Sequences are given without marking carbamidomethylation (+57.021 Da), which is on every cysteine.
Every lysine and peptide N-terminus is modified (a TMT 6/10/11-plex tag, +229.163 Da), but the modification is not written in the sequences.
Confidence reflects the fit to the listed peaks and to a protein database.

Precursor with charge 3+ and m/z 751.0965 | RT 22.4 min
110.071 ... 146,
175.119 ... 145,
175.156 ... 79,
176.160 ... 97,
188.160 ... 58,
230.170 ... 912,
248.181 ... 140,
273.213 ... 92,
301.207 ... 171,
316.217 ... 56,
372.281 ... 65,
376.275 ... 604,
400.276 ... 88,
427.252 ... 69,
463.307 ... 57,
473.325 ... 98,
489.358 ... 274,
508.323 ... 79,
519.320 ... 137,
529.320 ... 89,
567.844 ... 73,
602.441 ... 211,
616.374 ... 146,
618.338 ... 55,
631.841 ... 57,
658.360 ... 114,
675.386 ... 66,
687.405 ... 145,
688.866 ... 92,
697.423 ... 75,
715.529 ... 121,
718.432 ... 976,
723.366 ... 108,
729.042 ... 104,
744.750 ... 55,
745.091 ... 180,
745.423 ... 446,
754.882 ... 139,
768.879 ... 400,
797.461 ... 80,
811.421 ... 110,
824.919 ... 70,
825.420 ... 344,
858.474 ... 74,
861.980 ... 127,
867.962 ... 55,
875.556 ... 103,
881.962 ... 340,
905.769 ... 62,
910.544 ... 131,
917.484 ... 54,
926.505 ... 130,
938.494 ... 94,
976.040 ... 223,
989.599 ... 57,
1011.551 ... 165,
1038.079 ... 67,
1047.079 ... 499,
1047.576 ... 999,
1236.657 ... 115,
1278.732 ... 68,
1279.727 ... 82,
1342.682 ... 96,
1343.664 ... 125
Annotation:
- 376.275: y1
- 489.358: y2
- 602.441: y3
- 715.529: y4
- 875.556: y5
- 989.599: y6
- 1236.657: y8
- 797.461: y9²⁺
- 861.980: y10²⁺
- 926.505: y11²⁺
- 976.040: y12²⁺
- 301.207: b1
- 400.276: b2
- 529.320: b3
- 658.360: b4
- 631.841: b7²⁺
- 688.866: b8²⁺
- 768.879: b9²⁺
- 825.420: b10²⁺
- 881.962: b11²⁺
- 938.494: b12²⁺
- 273.213: a1
- 372.281: a2
- 745.091: parent-H2O³⁺
- 745.423: parent-NH3³⁺
- 230.170: tag ion
Plausible peptides:
* AVEEKSCNCLLLK (near certain, 99%)
Error: -0.3 ppm
Share of listed intensity explained: 49%
Source protein: Alpha-enolase (ENO1, P51913)
Residues: 331-343
Organism: Gallus gallus
Observed mass: 2250.268 Da
Residues the ladder does not order: S6-C7

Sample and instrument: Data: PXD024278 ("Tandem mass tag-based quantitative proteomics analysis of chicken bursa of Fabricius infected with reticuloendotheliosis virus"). This sample is of Gallus gallus origin. Conditions of this sample: strain: specific-pathogen-free chicken; material: bursa of Fabricius; fraction: 5. The digest was prepared with trypsin. Recorded with HCD fragmentation (instrument: Q Exactive Plus).